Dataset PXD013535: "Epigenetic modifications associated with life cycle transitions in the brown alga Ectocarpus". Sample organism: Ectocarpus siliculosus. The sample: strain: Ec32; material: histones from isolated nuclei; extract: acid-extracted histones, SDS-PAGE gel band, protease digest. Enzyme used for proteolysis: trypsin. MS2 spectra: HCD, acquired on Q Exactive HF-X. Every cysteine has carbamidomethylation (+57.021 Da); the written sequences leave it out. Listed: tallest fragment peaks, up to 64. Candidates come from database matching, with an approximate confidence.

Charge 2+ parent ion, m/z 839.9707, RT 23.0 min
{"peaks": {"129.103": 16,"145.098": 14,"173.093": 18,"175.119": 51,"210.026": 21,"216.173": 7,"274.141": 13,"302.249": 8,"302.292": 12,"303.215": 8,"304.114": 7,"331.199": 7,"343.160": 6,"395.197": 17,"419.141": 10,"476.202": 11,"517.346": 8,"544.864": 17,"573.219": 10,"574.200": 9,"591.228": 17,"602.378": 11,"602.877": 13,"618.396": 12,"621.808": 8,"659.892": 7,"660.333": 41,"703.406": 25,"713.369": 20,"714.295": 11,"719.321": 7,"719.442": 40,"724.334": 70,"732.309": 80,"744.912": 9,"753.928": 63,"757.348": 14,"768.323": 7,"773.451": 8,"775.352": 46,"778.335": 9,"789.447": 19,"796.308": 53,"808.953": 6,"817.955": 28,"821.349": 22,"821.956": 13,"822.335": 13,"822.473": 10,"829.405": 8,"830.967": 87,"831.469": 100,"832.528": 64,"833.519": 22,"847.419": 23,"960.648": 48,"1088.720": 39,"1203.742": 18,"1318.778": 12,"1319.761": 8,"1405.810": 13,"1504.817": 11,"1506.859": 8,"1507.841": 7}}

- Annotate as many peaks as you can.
  175.119 -> y1 +R, 303.215 -> y2 +K, 517.346 -> y4 +TL, 618.396 -> y5 +T, 719.442 -> y6 +T, 832.528 -> y7 +L, 1088.720 -> y9 +KK, 544.864 -> y9^2, 1203.742 -> y10 +D, 602.378 -> y10^2, 1318.778 -> y11 +D, 659.892 -> y11^2, 1405.810 -> y12 +S, 703.406 -> y12^2, 1506.859 -> y13 +T, 753.928 -> y13^2, 789.447 -> y14^2 +A, 173.093 -> b2 +TA, 274.141 -> b3 +T, 476.202 -> b5 +SD, 591.228 -> b6 +D, 719.321 -> b7 +K, 847.419 -> b8 +K, 1504.817 -> b14, 343.160 -> b4-18, 573.219 -> b6-18, 829.405 -> b8-18, 145.098 -> a2, 830.967 -> p-18^2, 831.469 -> p-17^2, 304.114 -> int. TSD, 419.141 -> int. TSDD, 602.877 -> y10^2 M+1

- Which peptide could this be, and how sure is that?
  - TATSDDKKLTTTLKR | 99%